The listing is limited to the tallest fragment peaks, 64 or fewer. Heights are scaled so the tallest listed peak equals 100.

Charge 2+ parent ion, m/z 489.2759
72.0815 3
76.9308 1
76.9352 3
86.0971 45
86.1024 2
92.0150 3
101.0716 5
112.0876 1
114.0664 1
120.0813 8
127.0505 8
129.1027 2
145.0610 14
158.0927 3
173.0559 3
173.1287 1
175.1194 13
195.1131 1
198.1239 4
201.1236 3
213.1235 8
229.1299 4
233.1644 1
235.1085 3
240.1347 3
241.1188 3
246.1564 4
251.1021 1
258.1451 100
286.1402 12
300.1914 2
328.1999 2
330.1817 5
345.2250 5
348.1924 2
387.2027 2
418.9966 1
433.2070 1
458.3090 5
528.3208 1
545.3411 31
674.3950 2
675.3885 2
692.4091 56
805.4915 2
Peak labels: y1+ +R 175.1194 | y2+ +A 246.1564 | y3+ +V 345.2250 | y4+ +L 458.3090 | y5+ +S 545.3411 | y6+ +F 692.4091 | y7+ +L 805.4915 | b1+ +(cam)-D 173.0559 | b2+ +L 286.1402 | b3+ +F 433.2070 | y1-NH3+ 158.0927 | y2-NH3+ 229.1299 | y3-NH3+ 328.1999 | y6-H2O+ 674.3950 | y6-NH3+ 675.3885 | a1+ 145.0610 | a2+ 258.1451 | internal-SL-CO 173.1287 | internal-SL 201.1236 | internal-FS 235.1085 | internal-SLV 300.1914 | internal-LFS-H2O 330.1817 | internal-LFS 348.1924 | Imm-V 72.0815 | Imm-L/I 86.0971 | Imm-R-NH3 112.0876 | Imm-F 120.0813
Best candidate: (cam)-DLFSLVAR
Confidence: high
Not ruled out: nothing close
Calculated mass: 976.5342 Da; Explained intensity: 87%; Backbone bonds with an ion: 7 of 7; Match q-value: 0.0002; Precursor neutral mass: 976.537 Da; Residues the ladder does not order: none

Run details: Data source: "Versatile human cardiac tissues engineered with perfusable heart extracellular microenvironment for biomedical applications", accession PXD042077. The material is from Sus scrofa domesticus. Sample conditions: material: decellularized heart extracellular matrix hydrogel. Digestion of the proteins employed trypsin. The peptide ions were fragmented by HCD; the mass spectrometer was Q Exactive HF.